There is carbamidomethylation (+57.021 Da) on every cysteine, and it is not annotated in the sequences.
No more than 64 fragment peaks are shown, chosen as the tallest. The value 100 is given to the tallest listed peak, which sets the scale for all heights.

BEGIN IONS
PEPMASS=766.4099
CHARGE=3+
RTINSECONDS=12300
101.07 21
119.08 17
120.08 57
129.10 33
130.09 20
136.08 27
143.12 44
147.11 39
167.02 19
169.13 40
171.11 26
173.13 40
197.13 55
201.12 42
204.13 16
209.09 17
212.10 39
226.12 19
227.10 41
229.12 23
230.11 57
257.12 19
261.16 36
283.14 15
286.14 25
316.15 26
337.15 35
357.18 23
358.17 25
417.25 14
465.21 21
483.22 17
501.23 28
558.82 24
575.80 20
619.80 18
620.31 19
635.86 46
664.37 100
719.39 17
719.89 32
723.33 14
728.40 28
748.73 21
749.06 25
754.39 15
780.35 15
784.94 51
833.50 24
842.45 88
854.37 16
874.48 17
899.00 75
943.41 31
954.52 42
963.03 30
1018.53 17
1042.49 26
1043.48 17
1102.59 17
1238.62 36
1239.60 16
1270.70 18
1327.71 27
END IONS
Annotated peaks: y1 = 147.11, y2 = 204.13, y3 = 261.16, y8 = 833.50, y8++ = 417.25, y10++ = 558.82, y12 = 1270.70, y12++ = 635.86, y13 = 1327.71, y13++ = 664.37, y14++ = 728.40, y15++ = 784.94, y16++ = 842.45, y17++ = 899.00, y18++ = 963.03, b4 = 501.23, y1-H2O = 129.10, y1-NH3 = 130.09, y14-NH3++ = 719.89, y18-NH3++ = 954.52, y19-NH3++ = 1018.53, b2-H2O = 227.10, b4-H2O = 483.22, int ID-CO = 201.12, int GPG = 212.10, int ID = 229.12, int TQ = 230.11, int QQ = 257.12, int QGP = 283.14, int QID = 357.18, int TQQ = 358.17, Imm-Q = 101.07, Imm-F = 120.08
Proposed peptide: (+42.01)-TTQQIDLQGPGPWGFRLVGGK - 0.99
Elemental formula: C104H161N29O30
Matched intensity: 61%
Protein match: PDZ and LIM domain protein 1 (PDLIM1, O00151)
Protein positions: 2-22
Order not fixed by the main ion series: T1-Q3, P10-G11, P12-W13, G14-V18

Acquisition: Species of origin: Homo sapiens. The sample: material: colorectal tissue, microdissected cells (FFPE); clinical group: normal mucosa. The protein sample was treated with trypsin for digestion. Fragmentation: HCD.